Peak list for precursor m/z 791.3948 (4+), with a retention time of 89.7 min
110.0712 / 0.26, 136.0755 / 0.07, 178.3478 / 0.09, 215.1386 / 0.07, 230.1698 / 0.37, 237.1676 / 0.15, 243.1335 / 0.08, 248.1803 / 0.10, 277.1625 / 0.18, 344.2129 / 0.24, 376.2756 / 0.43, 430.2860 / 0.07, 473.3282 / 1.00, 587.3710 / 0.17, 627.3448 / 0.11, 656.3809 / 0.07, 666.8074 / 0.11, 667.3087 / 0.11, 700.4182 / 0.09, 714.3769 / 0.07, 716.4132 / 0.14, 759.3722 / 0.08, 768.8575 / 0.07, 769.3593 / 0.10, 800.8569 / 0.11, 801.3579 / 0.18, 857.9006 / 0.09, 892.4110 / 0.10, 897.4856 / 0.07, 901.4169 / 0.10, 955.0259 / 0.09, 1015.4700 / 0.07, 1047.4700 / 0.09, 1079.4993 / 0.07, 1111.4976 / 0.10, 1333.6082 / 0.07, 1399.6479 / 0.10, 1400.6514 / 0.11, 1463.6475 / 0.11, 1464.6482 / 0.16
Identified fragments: H immonium = 110.07; Y immonium = 136.08; LE-CO internal = 215.14; intact tag = 230.17; y2++ = 237.17; LE internal = 243.13; b1 = 344.21; y1 = 376.28; y2 = 473.33; y3 = 587.37; b3 = 627.34; b4 = 714.38; y4 = 716.41; b11++ = 800.86; b11++ isotope = 801.36; b10-CH4SO = 1399.65; b10-CH4SO isotope = 1400.65; b10 = 1463.65; b10 isotope = 1464.65
Possible sequences:
1. [TMT6plex]-NPWSM[Oxidation]DENLMHISYEAGILENPK[TMT6plex] | fairly confident
2. [TMT6plex]-NPWSMDENLM[Oxidation]HISYEAGILENPK[TMT6plex] | doubtful
Mods: a TMT 6/10/11-plex tag on the N-terminus, oxidation on M5 and a TMT 6/10/11-plex tag on K23; Formula: C134[13C]8H218N32[15N]2O43S2; Matched intensity: 67%; Bond coverage: 9 of 22; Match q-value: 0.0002; Organism: Homo sapiens; Precursor neutral mass: 3161.550 Da; Residues the ladder does not order: P2-W3, M5-M10, I12-L19

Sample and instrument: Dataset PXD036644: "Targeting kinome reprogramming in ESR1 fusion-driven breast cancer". Species listed for the study: Homo sapiens and Mus musculus. Sample conditions: material: patient-derived xenograft tumor; clinical group: ER-positive breast cancer; fraction: 05. Proteins were cut into peptides with trypsin. Tandem mass spectra were obtained on LTQ Orbitrap by means of HCD fragmentation.